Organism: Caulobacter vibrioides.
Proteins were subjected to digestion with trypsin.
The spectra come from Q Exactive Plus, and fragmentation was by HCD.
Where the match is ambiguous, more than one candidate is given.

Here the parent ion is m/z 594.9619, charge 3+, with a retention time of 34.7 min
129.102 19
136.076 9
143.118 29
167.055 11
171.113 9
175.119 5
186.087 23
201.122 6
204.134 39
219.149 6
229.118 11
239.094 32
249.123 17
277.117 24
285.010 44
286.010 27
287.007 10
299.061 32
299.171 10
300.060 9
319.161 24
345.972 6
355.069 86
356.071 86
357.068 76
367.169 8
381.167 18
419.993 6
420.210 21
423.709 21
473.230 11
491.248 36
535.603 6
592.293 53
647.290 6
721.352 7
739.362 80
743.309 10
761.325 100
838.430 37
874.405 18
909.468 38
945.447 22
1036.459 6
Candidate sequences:
1. C[Carbamidomethyl]KGSDVGGIAVFTATDGK | firm, 99%
Modified residues: carbamidomethylation on C1; Theoretical neutral mass: 1781.8618 Da; Matched intensity: 52%; Bond coverage: 9 of 17; Species: Caulobacter vibrioides; Observed mass: 1781.864 Da
Matched peaks:
129.102 → y1-H2O
143.118 → internal-GI-CO
171.113 → internal-GI
204.134 → y2
249.123 → internal-FT
299.171 → internal-GGIA
319.161 → y3
381.167 → b8^2
420.210 → y4
473.230 → b10^2
491.248 → y5
592.293 → y6
721.352 → y7-H2O
739.362 → y7
743.309 → b8-H2O
761.325 → b8
838.430 → y8
874.405 → b9
909.468 → y9
945.447 → b10